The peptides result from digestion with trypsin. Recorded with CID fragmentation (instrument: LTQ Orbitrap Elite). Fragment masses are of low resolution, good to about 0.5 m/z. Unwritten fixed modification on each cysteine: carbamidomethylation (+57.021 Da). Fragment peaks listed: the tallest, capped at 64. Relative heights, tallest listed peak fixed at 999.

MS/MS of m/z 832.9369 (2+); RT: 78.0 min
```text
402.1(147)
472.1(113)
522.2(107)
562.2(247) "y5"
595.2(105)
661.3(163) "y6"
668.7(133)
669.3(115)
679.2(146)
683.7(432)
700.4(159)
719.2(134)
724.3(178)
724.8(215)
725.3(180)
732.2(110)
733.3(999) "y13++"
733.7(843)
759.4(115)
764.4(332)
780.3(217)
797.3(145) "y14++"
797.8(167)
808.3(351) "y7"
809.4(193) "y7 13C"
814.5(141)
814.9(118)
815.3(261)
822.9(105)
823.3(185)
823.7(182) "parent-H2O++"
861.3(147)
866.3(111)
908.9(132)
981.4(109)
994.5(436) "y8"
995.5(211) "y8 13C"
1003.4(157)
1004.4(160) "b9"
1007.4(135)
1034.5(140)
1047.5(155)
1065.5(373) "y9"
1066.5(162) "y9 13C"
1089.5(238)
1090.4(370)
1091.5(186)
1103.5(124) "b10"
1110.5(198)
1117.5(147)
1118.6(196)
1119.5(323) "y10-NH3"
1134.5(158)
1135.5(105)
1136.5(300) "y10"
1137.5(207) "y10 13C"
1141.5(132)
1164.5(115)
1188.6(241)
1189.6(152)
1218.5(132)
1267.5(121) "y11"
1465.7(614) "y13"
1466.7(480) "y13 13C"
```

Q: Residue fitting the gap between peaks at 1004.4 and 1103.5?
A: The spacing of 99.1 matches valine (V), whose residue mass is 99.1.

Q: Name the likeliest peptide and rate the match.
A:
  AKPTMAAWFVGQVMK: very strong

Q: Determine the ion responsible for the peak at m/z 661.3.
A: What appears at m/z 661.3 is y6, namely the last 6 residues (VGQVMK), charge 1+.